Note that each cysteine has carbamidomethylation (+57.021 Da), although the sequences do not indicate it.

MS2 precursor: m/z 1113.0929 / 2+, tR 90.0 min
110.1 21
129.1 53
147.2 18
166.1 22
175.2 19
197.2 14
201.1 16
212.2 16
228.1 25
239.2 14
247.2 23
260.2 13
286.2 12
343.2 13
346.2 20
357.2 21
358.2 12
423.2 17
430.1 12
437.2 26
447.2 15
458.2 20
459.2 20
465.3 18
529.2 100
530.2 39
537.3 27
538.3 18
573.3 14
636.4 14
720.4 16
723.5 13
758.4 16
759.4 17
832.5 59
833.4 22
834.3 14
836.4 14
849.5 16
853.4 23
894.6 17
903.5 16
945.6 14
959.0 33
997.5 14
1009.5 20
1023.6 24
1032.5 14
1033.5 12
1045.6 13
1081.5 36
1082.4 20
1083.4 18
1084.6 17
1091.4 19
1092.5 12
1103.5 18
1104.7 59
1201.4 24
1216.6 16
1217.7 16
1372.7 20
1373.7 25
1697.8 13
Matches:
* VKEGDPNIGVIAETLTELGNR | 0.99
Monoisotopic mass: 2224.1699 Da; Explained intensity: 28%; Bonds covered: 11 of 20; Residues whose order the peaks leave open: V1-K2, G4-D5, P6-I8, G9-V10, T14-E17, G19-N20
Matched peaks:
  175.2 y1
  346.2 y3
  459.2 y4
  903.5 y8
  1032.5 y9
  1103.5 y10
  1216.6 y11
  1372.7 y13
  228.1 b2
  357.2 b3
  529.2 b5
  853.4 b8
  1009.5 b10
  836.4 b8-NH3
  530.2 b5 isotope

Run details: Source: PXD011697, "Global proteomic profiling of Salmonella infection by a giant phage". The sample under study is from Salmonella phage SPN3US. Recorded for this sample: material: cells; medium: M9CA medium with glucose. Peptides were generated by digestion with trypsin. Run on Orbitrap Fusion Lumos. Fragment masses are of low resolution, good to about 0.5 m/z.